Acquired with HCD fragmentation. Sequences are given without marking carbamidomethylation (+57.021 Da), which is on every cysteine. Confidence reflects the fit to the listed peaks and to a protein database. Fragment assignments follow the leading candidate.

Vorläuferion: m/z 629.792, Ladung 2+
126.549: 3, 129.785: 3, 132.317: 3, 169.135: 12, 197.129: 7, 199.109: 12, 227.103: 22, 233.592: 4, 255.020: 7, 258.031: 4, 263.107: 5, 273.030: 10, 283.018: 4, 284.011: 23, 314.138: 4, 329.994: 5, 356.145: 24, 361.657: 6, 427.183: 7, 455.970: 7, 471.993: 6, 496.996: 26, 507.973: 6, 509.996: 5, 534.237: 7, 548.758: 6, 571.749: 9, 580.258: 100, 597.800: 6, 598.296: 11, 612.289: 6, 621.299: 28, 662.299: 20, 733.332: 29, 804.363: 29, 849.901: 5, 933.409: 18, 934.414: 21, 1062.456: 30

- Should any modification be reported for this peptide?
  Yes, this peptide carries oxidation on M11.

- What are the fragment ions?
  y2: 263.107
y4: 534.237
y5: 662.299
y6: 733.332
y7: 804.363
y8: 933.409
y9: 1062.456
y10^2: 580.258
b2: 197.129
y2-CH4SO: 199.109
y5-CH4SO: 598.296
y10-NH3^2: 571.749
a2: 169.135
PE internal: 227.103
PEE internal: 356.145
PEEA internal: 427.183
y8 iso1: 934.414

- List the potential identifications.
  VPEEAAQDRPM[Oxidation], probability 0.99